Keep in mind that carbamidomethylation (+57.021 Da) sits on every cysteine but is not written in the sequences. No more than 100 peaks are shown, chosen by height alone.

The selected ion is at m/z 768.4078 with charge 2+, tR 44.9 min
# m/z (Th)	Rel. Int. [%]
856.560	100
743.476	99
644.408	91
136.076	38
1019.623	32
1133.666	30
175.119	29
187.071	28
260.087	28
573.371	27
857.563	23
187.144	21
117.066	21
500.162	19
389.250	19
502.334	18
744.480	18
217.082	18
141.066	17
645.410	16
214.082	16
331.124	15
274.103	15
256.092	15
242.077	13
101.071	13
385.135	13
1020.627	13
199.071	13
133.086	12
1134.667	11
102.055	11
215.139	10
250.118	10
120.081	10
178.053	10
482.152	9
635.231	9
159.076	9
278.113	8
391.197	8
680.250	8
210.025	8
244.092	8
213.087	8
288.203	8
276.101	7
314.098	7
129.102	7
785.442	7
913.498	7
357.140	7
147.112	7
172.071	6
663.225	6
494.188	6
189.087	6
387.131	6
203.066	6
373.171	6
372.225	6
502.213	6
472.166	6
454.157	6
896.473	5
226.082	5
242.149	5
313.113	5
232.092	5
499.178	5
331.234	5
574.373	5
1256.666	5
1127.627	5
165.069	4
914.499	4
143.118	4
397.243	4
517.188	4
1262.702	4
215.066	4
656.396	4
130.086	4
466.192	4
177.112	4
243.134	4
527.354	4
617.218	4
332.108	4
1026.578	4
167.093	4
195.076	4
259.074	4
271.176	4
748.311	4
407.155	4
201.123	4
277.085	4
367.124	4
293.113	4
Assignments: 102.06: imm. E | 136.08: imm. Y | 159.08: a2 | 175.12: y1 | 187.07: b2 | 187.14: int. LT-CO | 189.09: int. SE-CO | 199.07: int. SE-H2O | 203.07: int. DS | 215.14: int. LT | 217.08: int. SE | 226.08: int. EN-H2O | 242.15: int. VAA | 244.09: int. EN | 250.12: int. NY-CO | 256.09: b3-H2O | 271.18: y2-NH3 | 274.10: b3 | 278.11: int. NY | 288.20: y2 | 313.11: int. SEN-H2O | 314.10: int. DSE-H2O | 331.12: int. SEN | 332.11: int. DSE | 372.23: y3-NH3 | 385.14: b4-H2O | 389.25: y3 | 391.20: int. NYL | 407.16: int. ENY | 494.19: int. SENY | 499.18: b5-H2O | 500.16: b5-NH3 | 502.33: y4 | 517.19: b5 | 573.37: y5 | 574.37: y5+i | 644.41: y6 | 645.41: y6+i | 663.23: b6-NH3 | 680.25: b6 | 743.48: y7 | 744.48: y7+i | 856.56: y8 | 857.56: y8+i | 1019.62: y9 | 1020.63: y9+i | 1133.67: y10 | 1134.67: y10+i | 1262.70: y11
Interpretation: ADSENYLVAALTIR - 0.99
Monoisotopic mass: 1534.7991 Da | Error: +1.3 ppm | Cleavages seen: 12 of 13 | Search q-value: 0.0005 | Precursor neutral mass: 1534.801 Da | Stretches of unproven order: A1-D2

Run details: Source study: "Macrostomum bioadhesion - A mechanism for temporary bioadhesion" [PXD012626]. The biological material was derived from Macrostomum lignano. Recorded for this sample: strain: DV1; material: adhesive footprints. Proteins were cut into peptides with trypsin. Note that the data were acquired on Q Exactive with HCD fragmentation.